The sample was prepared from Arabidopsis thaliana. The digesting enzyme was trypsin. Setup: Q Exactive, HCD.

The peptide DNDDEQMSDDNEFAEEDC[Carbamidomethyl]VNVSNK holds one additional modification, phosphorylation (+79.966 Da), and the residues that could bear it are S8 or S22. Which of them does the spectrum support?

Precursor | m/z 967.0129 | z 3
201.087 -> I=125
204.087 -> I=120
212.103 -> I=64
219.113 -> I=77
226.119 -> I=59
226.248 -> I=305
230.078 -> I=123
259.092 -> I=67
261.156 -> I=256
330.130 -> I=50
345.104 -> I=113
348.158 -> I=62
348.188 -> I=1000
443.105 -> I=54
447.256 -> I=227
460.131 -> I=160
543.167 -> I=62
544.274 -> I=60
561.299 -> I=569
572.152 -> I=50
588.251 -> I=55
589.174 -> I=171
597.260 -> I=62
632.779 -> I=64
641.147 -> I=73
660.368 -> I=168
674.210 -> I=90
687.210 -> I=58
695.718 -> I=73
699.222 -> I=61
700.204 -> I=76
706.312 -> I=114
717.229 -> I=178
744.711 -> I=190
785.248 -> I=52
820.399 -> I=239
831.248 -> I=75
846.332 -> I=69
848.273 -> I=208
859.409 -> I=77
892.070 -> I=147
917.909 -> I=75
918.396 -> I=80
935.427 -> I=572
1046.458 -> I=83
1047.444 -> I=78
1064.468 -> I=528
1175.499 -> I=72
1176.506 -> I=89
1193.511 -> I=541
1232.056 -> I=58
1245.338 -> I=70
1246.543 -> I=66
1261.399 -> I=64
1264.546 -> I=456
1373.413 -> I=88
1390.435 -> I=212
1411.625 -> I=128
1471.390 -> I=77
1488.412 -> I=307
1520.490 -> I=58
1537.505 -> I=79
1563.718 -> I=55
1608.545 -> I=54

y3 at 348.188, y5 at 561.299 and y8 at 935.427 can be explained by S8 but not by S22. The position is S8, as in DNDDEQMS[Phospho]DDNEFAEEDC[Carbamidomethyl]VNVSNK.

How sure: 0.99
Marked peaks: 201.087 int. AE, 219.113 int. FA, 230.078 b2, 259.092 int. EE, 261.156 y2, 330.130 int. AEE, 345.104 b3, 348.158 int. EFA, 348.188 y3, 443.105 b4-NH3, 447.256 y4, 460.131 b4, 544.274 y5-NH3, 561.299 y5, 572.152 b5-NH3, 588.251 y10-H2O++, 589.174 b5, 597.260 y10++, 632.779 y11++, 660.368 y6, 699.222 b6-H2O, 700.204 b6-NH3, 706.312 y12++, 717.229 b6, 820.399 y7, 831.248 b7-NH3, 848.273 b7, 918.396 y8-NH3, 935.427 y8, 1046.458 y9-H2O, 1047.444 y9-NH3, 1064.468 y9, 1175.499 y10-H2O, 1176.506 y10-H2O isotope, 1193.511 y10, 1246.543 y11-H2O, 1261.399 b11-H3PO4, 1264.546 y11, 1390.435 b12-H3PO4, 1411.625 y12, 1471.390 b12-NH3, 1488.412 b12, 1537.505 b13-H3PO4, 1608.545 b14-H3PO4